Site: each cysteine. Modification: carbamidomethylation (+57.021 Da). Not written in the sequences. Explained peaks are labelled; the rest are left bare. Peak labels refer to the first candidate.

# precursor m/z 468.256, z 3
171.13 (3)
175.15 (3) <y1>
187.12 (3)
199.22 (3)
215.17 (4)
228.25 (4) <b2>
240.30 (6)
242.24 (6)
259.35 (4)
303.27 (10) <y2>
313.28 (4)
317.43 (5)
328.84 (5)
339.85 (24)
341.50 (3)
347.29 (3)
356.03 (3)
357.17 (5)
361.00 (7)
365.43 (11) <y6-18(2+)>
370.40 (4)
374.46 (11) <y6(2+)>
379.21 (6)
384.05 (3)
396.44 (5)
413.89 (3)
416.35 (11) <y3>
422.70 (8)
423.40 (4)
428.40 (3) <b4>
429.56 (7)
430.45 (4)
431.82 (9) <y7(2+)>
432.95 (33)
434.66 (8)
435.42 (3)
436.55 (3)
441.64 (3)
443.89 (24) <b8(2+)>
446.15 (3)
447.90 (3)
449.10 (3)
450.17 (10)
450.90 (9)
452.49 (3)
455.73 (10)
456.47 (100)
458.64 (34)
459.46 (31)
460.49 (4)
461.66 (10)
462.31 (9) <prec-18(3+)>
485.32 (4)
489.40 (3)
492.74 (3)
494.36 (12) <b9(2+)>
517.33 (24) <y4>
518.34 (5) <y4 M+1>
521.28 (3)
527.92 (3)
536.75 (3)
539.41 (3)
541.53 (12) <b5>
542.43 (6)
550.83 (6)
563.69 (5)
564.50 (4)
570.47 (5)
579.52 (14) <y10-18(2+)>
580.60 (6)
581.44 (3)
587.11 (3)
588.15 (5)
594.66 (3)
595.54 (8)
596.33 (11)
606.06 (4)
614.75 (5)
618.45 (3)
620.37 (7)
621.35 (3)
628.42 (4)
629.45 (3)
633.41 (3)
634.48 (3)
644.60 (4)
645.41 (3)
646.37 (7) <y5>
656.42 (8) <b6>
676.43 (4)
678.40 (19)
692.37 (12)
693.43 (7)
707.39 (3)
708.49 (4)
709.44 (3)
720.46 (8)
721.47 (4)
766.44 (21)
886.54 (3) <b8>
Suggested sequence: VKEALDTETLQR - firm
Mods: none | Chemical formula: C59H103N17O22 | Bonds covered: 9 of 11 | Residues the ladder does not order: V1-K2, E3-A4

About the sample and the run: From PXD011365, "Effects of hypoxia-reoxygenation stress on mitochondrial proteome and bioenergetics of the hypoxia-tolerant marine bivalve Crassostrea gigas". The origin of the sample is Magallana gigas. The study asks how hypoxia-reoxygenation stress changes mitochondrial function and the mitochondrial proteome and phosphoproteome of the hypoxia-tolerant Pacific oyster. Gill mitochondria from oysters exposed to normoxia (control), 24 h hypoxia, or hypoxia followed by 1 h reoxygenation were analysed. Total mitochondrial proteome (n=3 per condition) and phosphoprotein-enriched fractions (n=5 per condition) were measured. Sample conditions: material: gill mitochondria; extract: phosphoprotein-enriched mitochondrial proteins. Proteolysis: trypsin. Fragments were measured at unit resolution, so match them within 0.5 m/z.